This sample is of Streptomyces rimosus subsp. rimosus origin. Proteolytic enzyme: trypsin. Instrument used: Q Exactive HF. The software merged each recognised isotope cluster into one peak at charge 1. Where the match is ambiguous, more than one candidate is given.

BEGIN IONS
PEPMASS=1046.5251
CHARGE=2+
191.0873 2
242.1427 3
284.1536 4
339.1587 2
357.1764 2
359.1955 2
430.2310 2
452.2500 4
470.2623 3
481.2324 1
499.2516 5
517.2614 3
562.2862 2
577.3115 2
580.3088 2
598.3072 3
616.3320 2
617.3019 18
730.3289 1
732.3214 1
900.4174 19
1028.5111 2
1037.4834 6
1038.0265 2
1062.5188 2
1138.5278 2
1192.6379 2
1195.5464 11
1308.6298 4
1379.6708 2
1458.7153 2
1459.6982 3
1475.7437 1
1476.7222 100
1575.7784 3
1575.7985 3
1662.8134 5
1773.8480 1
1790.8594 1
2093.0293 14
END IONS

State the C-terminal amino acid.
Arginine (R)

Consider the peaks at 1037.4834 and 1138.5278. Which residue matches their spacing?
The gap comes to 101.0444. The residue that fits is threonine (T), residue mass 101.0477.

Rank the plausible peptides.
1. STLQSVPALGTHPADGSNPSR 99%

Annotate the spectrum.
430.2310 is b4 | 499.2516 is b5-H2O | 517.2614 is b5 | 577.3115 is internal PALGTH | 616.3320 is b6 | 617.3019 is y6 | 732.3214 is y7 | 900.4174 is y9 | 1037.4834 is y10 | 1038.0265 is precursor-NH3++ | 1138.5278 is y11 | 1192.6379 is b12 | 1195.5464 is y12 | 1308.6298 is y13 | 1379.6708 is y14 | 1458.7153 is b15-NH3 | 1459.6982 is y15-NH3 | 1475.7437 is b15 | 1476.7222 is y15 | 1575.7784 is y16 | 1662.8134 is y17 | 1773.8480 is y18-NH3 | 1790.8594 is y18